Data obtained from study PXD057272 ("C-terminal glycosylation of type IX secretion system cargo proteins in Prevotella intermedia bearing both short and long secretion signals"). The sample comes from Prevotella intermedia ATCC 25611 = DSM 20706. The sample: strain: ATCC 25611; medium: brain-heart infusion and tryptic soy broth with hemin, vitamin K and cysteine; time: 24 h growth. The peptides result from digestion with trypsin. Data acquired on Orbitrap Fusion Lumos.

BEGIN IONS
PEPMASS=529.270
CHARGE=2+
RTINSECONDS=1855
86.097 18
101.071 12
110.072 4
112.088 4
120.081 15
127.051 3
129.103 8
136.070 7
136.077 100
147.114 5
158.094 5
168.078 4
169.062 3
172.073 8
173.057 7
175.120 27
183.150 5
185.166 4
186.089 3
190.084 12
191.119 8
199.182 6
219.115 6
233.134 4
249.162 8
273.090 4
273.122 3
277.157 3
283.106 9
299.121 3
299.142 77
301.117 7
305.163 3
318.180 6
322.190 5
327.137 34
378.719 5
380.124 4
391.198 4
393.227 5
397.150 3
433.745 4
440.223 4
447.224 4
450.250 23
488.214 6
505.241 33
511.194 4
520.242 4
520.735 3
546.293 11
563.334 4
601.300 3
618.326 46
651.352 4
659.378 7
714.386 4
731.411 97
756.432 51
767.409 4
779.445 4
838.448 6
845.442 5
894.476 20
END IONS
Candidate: YYLINSER
Probability correct: 99%
Runners-up: -
PTMs: none
Peak annotations:
175.120: y1
391.198: y3
505.241: y4
618.326: y5
731.411: y6
894.476: y7
327.137: b2
440.223: b3
158.094: y1-NH3
488.214: y4-NH3
601.300: y5-NH3
714.386: y6-NH3
299.142: a2
249.162: internal YL-CO
277.157: internal YL
86.097: immonium L/I
112.088: immonium R-NH3
136.077: immonium Y